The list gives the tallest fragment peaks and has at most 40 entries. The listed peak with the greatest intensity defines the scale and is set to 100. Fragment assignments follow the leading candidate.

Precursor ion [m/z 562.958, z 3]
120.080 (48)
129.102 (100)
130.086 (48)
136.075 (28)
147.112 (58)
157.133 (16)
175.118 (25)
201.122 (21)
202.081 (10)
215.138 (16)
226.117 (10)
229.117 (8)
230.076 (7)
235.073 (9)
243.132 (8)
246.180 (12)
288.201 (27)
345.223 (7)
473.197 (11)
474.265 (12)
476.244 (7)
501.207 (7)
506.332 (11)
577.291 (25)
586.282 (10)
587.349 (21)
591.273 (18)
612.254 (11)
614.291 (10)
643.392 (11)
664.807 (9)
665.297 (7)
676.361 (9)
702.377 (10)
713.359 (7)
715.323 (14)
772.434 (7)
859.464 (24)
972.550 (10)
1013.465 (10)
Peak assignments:
| m/z | ion |
|---|---|
| 147.112 | y1 |
| 246.180 | y2 |
| 506.332 | y4 |
| 643.392 | y5 |
| 772.434 | y6 |
| 859.464 | y7 |
| 972.550 | y8 |
| 230.076 | b2 |
| 473.197 | b4 |
| 586.282 | b5 |
| 715.323 | b6 |
| 591.273 | b10(2+) |
| 664.807 | b11(2+) |
| 129.102 | y1-H2O |
| 130.086 | y1-NH3 |
| 202.081 | a2 |
| 201.122 | int(LS) |
| 215.138 | int(IE-CO) |
| 229.117 | int(DI) |
| 243.132 | int(IE) |
| 501.207 | int(SEHF) |
| 120.080 | Imm-F |
Peptide: NDKDIELSEHFLVK
Certainty: firm
Close rivals: none
Chemical formula: C75H119N19O25 | Explained intensity: 65% | Bonds covered: 11 of 13 | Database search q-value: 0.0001 | Source protein: Myomesin 2 (Myom2, Q14BI5) | Location: 1381-1394 | Organism: Mus musculus | Measured neutral mass: 1685.852 Da | Residues whose order the peaks leave open: N1-D2, K3-D4

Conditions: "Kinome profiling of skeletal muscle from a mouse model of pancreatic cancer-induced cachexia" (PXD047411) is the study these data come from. Origin (species): Mus musculus. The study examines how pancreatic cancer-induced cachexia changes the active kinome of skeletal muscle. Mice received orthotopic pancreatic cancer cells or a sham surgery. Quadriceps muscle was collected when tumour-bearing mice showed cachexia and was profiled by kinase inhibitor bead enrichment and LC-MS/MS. Protein digestion was performed with trypsin. Instrument: Q Exactive HF; fragmentation: HCD.